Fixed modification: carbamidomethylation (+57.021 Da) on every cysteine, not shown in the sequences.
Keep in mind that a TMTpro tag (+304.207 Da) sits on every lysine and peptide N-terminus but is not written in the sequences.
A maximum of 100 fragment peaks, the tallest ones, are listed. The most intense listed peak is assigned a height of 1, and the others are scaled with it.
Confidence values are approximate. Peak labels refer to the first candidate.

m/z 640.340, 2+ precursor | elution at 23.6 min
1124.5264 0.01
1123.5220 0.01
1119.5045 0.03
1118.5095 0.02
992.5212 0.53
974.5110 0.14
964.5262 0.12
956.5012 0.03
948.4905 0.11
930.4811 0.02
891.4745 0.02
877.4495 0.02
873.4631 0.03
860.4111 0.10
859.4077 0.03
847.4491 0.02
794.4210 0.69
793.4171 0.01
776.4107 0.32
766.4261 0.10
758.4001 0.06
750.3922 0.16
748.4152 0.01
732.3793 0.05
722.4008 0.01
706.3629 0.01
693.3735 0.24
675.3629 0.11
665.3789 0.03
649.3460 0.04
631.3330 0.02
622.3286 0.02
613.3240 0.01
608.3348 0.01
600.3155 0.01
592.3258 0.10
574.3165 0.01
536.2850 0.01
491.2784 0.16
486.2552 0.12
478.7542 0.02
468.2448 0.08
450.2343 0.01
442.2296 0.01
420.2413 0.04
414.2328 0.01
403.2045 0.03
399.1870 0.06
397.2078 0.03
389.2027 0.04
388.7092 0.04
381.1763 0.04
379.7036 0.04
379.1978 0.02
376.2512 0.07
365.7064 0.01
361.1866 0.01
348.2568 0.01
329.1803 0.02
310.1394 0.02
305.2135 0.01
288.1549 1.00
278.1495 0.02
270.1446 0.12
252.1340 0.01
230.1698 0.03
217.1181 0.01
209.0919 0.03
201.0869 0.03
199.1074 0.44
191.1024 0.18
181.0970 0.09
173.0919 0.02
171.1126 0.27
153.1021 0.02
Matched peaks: 191.10 -> y2 +TA | 288.15 -> y3 +P | 389.20 -> y4 +T | 486.26 -> y5 +P | 376.25 -> b1 +A | 491.28 -> b2 +D | 592.33 -> b3 +T | 693.37 -> b4 +T | 794.42 -> b5 +T | 891.47 -> b6 +P | 992.52 -> b7 +T | 173.09 -> y2-H2O | 270.14 -> y3-H2O | 468.24 -> y5-H2O | 574.32 -> b3-H2O | 675.36 -> b4-H2O | 776.41 -> b5-H2O | 873.46 -> b6-H2O | 974.51 -> b7-H2O | 348.26 -> a1 | 665.38 -> a4 | 766.43 -> a5 | 964.53 -> a7 | 631.33 -> parent-H2O(2+) | 171.11 -> TP-CO internal | 181.10 -> TP-H2O internal | 199.11 -> TP internal | 397.21 -> TPTP internal | 305.21 -> tag ion
Assignment: ADTTTPTPTA (confident, 99%)
Modified residues: only the fixed ones
Monoisotopic mass: 1278.6628 Da
Explained intensity: 79%
Bonds covered: 8 of 9
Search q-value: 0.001
Measured neutral mass: 1278.665 Da
Peptide ends: one end was not made by the enzyme

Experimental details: Organism of origin: Mus musculus. Sample conditions: extract: streptavidin-enriched biotinylated proteins; fraction: fraction 1. The sample was digested using trypsin. How were the ions fragmented? By HCD.